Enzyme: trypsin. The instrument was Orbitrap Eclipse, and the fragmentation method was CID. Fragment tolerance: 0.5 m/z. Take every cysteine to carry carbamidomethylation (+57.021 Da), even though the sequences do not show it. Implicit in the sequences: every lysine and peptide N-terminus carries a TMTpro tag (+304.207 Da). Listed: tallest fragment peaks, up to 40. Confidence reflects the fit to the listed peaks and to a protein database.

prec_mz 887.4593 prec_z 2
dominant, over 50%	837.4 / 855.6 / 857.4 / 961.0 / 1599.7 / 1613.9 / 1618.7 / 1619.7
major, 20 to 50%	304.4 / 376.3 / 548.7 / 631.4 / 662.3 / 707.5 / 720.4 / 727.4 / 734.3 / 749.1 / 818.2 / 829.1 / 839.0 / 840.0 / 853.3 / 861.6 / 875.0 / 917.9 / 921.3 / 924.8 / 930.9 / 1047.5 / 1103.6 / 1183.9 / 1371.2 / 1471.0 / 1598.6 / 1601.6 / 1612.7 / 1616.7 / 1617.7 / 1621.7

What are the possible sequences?
#1 VGSNQAGEYIFER	0.98

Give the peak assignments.
y2 304.4
y5 727.4
b3 548.7
b4 662.3
b6 861.6
b8 1047.5
b11 1471.0
a1 376.3

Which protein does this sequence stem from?
Methylmalonate-semialdehyde/malonate-semialdehyde dehydrogenase [acylating], mitochondrial (Aldh6a1, Q9EQ20), residues 260 to 272.

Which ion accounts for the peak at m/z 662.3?
m/z: 662.3 | Ion: b4 | Description: the first 4 residues (VGSN), charge 1+